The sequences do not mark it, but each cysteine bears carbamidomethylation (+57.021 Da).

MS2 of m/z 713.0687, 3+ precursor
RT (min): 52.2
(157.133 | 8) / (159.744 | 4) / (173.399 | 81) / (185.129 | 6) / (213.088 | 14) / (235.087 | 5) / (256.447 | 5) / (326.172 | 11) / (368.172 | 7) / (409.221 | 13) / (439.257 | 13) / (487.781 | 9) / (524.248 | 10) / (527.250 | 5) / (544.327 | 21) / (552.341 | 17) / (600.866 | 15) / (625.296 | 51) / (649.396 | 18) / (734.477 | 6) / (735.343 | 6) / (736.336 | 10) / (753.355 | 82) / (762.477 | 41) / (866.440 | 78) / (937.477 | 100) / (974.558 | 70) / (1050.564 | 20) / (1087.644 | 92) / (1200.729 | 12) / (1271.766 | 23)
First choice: LPQ(deam)VLPLPDLIAIQTDSFR (confidence 90%)
Modifications: deamidation on Q3
Molecular formula: C99H161N23O29
Theoretical neutral mass: 2136.1831 Da
Precursor mass error: +0.6 ppm
Bond coverage: 12 of 18
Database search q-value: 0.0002
Species: Ferrimicrobium acidiphilum
Neutral mass: 2136.184 Da
Peak identities:
int IA-CO 157.13
int IA 185.13
int PD 213.09
int PQ(deam)V 326.17
y6-H2O++ 368.17
y3 409.22
b4 439.26
y4 524.25
b5 552.34
y5 625.30
b6 649.40
y6-H2O 735.34
y6-NH3 736.34
y6 753.36
b7 762.48
y7 866.44
y8 937.48
b9 974.56
y9 1050.56
b10 1087.64
b11 1200.73
b12 1271.77

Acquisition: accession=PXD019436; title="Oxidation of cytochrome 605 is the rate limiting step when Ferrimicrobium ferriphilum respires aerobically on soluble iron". Sample source (organism): Ferrimicrobium acidiphilum DSM 19497. Digest: trypsin. Instrument: Orbitrap Fusion (fragmentation by HCD).